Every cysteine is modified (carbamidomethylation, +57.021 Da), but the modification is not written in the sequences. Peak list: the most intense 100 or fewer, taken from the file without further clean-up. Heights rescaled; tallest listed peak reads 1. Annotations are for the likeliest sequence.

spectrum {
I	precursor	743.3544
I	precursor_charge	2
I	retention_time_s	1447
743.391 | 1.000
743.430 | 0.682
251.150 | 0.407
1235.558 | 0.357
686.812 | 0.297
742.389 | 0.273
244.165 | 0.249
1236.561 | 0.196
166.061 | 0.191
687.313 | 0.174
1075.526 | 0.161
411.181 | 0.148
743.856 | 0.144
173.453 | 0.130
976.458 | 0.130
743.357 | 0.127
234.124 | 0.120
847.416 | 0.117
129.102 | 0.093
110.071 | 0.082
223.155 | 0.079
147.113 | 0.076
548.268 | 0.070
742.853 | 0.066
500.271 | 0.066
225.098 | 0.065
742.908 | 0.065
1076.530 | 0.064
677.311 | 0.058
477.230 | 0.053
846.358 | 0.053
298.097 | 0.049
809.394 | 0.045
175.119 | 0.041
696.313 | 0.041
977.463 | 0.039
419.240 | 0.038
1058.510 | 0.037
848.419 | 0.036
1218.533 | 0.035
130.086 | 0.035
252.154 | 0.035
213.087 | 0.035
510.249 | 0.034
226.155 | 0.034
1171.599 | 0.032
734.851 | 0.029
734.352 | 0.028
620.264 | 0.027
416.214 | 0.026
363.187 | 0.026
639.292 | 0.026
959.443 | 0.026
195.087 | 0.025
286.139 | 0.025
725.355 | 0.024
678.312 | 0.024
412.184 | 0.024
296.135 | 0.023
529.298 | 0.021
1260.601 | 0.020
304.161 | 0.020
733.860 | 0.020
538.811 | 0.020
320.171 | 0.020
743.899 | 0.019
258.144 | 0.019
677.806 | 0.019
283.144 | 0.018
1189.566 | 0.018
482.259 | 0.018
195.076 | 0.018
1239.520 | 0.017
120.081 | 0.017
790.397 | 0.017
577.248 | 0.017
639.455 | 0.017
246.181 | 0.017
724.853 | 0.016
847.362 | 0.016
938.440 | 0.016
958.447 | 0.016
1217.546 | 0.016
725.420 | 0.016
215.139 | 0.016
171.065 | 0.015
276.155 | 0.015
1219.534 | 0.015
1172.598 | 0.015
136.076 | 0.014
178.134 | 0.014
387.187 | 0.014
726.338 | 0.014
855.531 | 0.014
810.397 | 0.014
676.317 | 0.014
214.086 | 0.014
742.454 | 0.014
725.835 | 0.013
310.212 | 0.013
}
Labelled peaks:
147.113	y1 +K
276.155	y2 +E
363.187	y3 +S
477.230	y4 +N
548.268	y5 +A
677.311	y6 +E
790.397	y7 +I
847.416	y8 +G
976.458	y9 +E
1075.526	y10 +V
1235.558	y11 +C
686.812	y12^2 +H
251.150	b2 +IH
411.181	b3 +C
510.249	b4 +V
639.292	b5 +E
696.313	b6 +G
809.394	b7 +I
938.440	b8 +E
129.102	y1-H2O
130.086	y1-NH3
258.144	y2-H2O
387.187	y7-NH3^2
958.447	y9-H2O
1058.510	y10-NH3
1217.546	y11-H2O
1218.533	y11-NH3
223.155	a2
734.352	parent-H2O^2
743.357	parent^2
286.139	int VEG
298.097	int HC
110.071	imm(H)
252.154	b2+i
412.184	b3+i
678.312	y6+i
687.313	y12^2+i
734.851	parent-H2O^2+i
743.856	parent^2+i
810.397	b7+i
848.419	y8+i
977.463	y9+i
1076.530	y10+i
1219.534	y11-NH3+i
1236.561	y11+i
Proposed peptide: IHCVEGIEANSEK
Reliability: near certain, 99%
Mods: only the fixed ones
Molecular formula: C61H100N18O23S
Theoretical neutral mass: 1484.6929 Da
Error: +0.9 ppm
Explained intensity: 48%
Cleavages seen: 12 of 12
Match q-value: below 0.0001
Protein: Fumarate hydratase class II (fumC, A0AA86ALL2)
Protein positions: 384-396
Organism: Sulfurospirillum multivorans

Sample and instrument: Species in the dataset: Sulfurospirillum multivorans and Sulfurospirillum cavolei NBRC 109482. Recorded for this sample: material: cells; extract: crude extract, short SDS gel cleanup. The proteins had been digested by trypsin. Mass spectrometer Orbitrap Fusion, fragmentation HCD.